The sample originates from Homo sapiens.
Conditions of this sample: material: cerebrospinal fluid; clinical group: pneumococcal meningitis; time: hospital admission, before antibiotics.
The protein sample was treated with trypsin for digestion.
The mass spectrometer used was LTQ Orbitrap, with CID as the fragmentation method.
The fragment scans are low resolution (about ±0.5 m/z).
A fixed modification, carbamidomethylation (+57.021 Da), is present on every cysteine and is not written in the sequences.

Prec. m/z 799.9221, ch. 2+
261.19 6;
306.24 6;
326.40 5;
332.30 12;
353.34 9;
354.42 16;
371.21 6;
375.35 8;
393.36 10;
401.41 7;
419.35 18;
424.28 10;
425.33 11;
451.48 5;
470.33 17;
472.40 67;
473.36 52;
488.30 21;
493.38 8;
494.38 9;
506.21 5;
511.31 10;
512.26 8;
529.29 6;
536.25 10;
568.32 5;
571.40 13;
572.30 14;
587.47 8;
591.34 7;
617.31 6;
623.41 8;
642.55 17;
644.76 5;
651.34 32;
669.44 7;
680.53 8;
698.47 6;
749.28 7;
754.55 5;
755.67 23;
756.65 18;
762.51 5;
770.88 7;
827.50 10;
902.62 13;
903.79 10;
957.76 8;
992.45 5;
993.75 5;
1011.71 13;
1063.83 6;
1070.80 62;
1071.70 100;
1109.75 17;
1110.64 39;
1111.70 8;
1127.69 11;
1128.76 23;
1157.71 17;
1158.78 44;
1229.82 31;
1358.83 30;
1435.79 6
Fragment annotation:
375.35 → y3
472.40 → y4
571.40 → y5
642.55 → y6
755.67 → y7
902.62 → y8
1070.80 → y10
536.25 → y10^2
1157.71 → y11
371.21 → b3
529.29 → b5
957.76 → b9
1127.69 → b11
353.34 → b3-H2O
424.28 → b4-H2O
425.33 → b4-NH3
511.31 → b5-H2O
680.53 → b7-NH3
827.50 → b8-NH3
1109.75 → b11-H2O
1110.64 → b11-NH3
1435.79 → b14-NH3
669.44 → a7
1111.70 → b11-NH3 13C
Rank 1: QLEASPAFLAVPVEK
Confidence: firm
Elemental formula: C74H119N17O22 | Theoretical neutral mass: 1597.8716 Da | Intensity explained: 40% | Bond coverage: 9 of 14 | Protein match: Alpha-2-macroglobulin (A2M, P01023) | Protein's organism: Homo sapiens | Peptide ends: one end was not made by the enzyme | Order not fixed by the main ion series: Q1-E3, P6-A7, V13-K15